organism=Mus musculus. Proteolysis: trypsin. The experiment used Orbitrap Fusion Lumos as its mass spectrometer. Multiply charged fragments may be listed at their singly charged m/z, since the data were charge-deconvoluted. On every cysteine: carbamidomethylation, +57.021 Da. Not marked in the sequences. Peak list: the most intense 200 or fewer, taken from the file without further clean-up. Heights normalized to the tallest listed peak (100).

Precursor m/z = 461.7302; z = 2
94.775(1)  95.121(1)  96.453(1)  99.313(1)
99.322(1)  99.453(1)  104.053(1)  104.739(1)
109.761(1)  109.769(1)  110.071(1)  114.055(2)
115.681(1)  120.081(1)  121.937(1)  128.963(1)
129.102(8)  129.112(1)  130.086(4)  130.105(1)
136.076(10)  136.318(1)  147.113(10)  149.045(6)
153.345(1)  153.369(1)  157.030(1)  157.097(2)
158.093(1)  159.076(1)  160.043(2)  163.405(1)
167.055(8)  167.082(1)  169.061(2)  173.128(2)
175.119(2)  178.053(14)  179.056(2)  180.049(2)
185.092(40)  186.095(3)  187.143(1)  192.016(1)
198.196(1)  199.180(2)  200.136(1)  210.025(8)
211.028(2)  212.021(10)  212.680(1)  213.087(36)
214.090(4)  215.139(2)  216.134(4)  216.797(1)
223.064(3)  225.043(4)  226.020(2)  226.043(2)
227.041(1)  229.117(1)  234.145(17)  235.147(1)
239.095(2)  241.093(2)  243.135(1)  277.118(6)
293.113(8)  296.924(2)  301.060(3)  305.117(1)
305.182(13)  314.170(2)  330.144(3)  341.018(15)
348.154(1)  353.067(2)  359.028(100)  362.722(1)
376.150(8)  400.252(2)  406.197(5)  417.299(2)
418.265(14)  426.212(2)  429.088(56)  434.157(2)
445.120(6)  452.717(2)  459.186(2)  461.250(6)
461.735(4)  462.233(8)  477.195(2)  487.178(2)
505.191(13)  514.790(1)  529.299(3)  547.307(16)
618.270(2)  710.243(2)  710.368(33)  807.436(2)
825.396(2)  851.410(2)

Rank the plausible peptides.
* DLM[Oxidation]EAISK	0.95

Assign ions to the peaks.
mz,ion
104.053,Imm-M
129.102,y1-H2O
130.086,y1-NH3
130.105,y1-H2O isotope
147.113,y1
216.134,y2-H2O
229.117,b2
234.145,y2
235.147,y2 isotope
348.154,a3
376.150,b3
400.252,y4-H2O
418.265,y4
505.191,b4
529.299,y5-H2O
547.307,y5

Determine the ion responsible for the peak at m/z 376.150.
Peak at m/z 376.150, assigned b3: the first 3 residues (DLM), charge 1+.